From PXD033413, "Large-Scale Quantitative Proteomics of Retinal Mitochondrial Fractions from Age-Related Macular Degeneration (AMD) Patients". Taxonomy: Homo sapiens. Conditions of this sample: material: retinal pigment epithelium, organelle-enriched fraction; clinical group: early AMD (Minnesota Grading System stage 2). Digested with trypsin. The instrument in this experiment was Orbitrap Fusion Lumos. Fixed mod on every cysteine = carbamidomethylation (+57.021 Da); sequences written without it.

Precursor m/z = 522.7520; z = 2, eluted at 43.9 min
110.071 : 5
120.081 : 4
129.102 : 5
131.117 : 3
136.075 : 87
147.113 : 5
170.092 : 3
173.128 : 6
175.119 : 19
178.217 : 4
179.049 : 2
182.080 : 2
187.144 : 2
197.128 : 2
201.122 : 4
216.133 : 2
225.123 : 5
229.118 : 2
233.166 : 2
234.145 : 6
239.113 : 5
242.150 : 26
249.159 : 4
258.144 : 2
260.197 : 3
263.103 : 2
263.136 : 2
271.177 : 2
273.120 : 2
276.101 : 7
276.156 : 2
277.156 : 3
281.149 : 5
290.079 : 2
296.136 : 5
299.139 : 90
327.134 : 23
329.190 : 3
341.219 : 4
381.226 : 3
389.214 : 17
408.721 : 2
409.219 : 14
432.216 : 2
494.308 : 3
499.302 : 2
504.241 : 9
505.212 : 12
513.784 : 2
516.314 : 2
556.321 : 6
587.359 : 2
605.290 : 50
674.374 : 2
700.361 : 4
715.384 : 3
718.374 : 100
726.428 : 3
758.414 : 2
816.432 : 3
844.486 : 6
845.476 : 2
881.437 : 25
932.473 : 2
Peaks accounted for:
ion	m/z
y6	718.374
a2	299.139
Y immonium	136.075
y5	605.290
y7	881.437
b2	327.134
y1	175.119
y3	389.214
y4	504.241
y6-H2O	700.361
YL-CO internal	249.159
YL internal	277.156
y2-NH3	273.120
y7-H2O++	432.216
Peptide candidates:
1. YYLTDVDR (confident)
PTMs: none
Precursor error: -2.8 ppm
Share of listed intensity explained: 68%
Organism: Homo sapiens
Stretches of unproven order: V6-D7